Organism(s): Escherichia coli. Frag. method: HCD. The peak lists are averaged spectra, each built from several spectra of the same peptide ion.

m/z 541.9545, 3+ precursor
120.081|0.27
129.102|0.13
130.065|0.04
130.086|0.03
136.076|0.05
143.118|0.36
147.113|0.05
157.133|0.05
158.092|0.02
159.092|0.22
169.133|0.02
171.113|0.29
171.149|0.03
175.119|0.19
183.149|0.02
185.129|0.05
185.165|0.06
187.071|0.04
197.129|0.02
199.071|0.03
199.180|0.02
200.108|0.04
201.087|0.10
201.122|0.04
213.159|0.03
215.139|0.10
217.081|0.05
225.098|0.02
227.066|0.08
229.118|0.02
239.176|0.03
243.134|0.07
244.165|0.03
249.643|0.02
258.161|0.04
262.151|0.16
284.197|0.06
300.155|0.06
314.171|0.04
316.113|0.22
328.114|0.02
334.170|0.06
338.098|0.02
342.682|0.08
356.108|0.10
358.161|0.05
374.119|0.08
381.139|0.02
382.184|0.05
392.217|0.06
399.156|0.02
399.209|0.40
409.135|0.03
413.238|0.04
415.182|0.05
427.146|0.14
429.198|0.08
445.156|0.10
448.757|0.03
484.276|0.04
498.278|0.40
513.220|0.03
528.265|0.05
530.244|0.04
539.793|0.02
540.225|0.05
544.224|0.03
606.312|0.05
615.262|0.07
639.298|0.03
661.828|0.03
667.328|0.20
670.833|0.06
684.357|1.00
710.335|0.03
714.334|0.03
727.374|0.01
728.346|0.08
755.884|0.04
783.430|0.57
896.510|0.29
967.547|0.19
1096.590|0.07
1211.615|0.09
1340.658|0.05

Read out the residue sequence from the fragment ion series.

The precursor at m/z 541.9545, charge 3+, has a neutral mass of 1622.842 Da.

y ladder, starting at 19.018 for water plus a proton, read from the C-terminus:
y1 175.119: +156.101 = R
y2 262.151: +87.032 = S
y3 399.209: +137.058 = H
y4 498.278: +99.069 = V
y5 684.357: +186.079 = W
y6 783.430: +99.073 = V
y7 896.510: +113.080 = L/I
y8 967.547: +71.037 = A
y9 1096.590: +129.043 = E
y10 1211.615: +115.025 = D
y11 1340.658: +129.043 = E
Difference between MH+ and the last y ion: 283.19 = a gap that this step does not resolve

b series | from N-terminus | start H+ (1.007):
b2 171.113: +170.106 = possibly A + V, or G + L/I (order not shown)
b3 284.197: +113.084 = L/I
b4 413.238: +129.041 = E
b5 528.265: +115.027 = D
b7 728.346: +200.081 = possibly A + E, or C + P (order not shown)

So far the sequence reads <170.106>LEDEALVWVHSR, with masses in place of the unread parts. Each L may be isoleucine.

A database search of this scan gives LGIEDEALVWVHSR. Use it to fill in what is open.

170.106: LG, 170.106 by calculation
Its calculated mass is 1622.842 Da, and the precursor gives 1622.842.

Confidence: 99%
Assigned peaks:
175.119	y1
262.151	y2
399.209	y3
200.108	y3++
498.278	y4
249.643	y4++
684.357	y5
342.682	y5++
783.430	y6
392.217	y6++
896.510	y7
448.757	y7++
967.547	y8
484.276	y8++
1096.590	y9
1211.615	y10
606.312	y10++
1340.658	y11
670.833	y11++
727.374	y12++
755.884	y13++
171.113	b2
284.197	b3
413.238	b4
528.265	b5
728.346	b7
158.092	y1-NH3
382.184	y3-NH3
667.328	y5-NH3
334.170	y5-NH3++
539.793	y9-H2O++
661.828	y11-H2O++
639.298	b6-H2O
710.335	b7-H2O
143.118	a2
157.133	internal AL-CO
185.129	internal AL
185.165	internal LV-CO
201.087	internal EA
213.159	internal LV
215.139	internal IE-CO
225.098	internal HS
243.134	internal IE
300.155	internal GIE
314.171	internal EAL
316.113	internal DEA
356.108	internal EDE-H2O
358.161	internal IED
374.119	internal EDE
415.182	internal GIED
429.198	internal DEAL
445.156	internal EDEA
159.092	immonium W